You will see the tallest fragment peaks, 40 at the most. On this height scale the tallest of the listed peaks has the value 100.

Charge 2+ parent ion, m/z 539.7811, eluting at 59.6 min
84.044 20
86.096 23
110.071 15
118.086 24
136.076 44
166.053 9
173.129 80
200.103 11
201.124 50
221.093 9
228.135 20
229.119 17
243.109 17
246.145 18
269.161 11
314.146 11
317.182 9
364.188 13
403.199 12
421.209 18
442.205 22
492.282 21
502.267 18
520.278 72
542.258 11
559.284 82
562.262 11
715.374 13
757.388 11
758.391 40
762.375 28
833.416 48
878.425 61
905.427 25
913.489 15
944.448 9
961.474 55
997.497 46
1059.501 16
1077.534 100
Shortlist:
- SLYGVNQAQV	99%
Elemental formula: C47H75N13O16
Mass error: +2.0 ppm
Matched intensity: 68%
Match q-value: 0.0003
Taxon: Homo sapiens
Identified fragments:
84.044	immonium Q-NH3
86.096	immonium L/I
118.086	y1
136.076	immonium Y
173.129	a2
200.103	int. QA
201.124	b2
221.093	int. YG
228.135	y2-H2O
229.119	y2-NH3
243.109	int. NQ
246.145	y2
314.146	int. NQA
317.182	y3
364.188	b3
403.199	b4-H2O
421.209	b4
442.205	int. NQAQ
492.282	a5
502.267	b5-H2O
520.278	b5
542.258	y5-NH3
559.284	y5
715.374	y7
762.375	b7
833.416	b8
944.448	b9-NH3
961.474	b9

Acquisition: Sample origin: Homo sapiens. Recorded for this sample: run type: fraction series; strain: SK-N-MC expressing HLA-A*02:01; material: cells; health: Ewing sarcoma; treatment: untreated; extract: HLA class I peptides (bb7.2 immunoprecipitation); fraction: 6. No digest: the peptides were measured without adding a protease. Acquisition instrument: Orbitrap Fusion.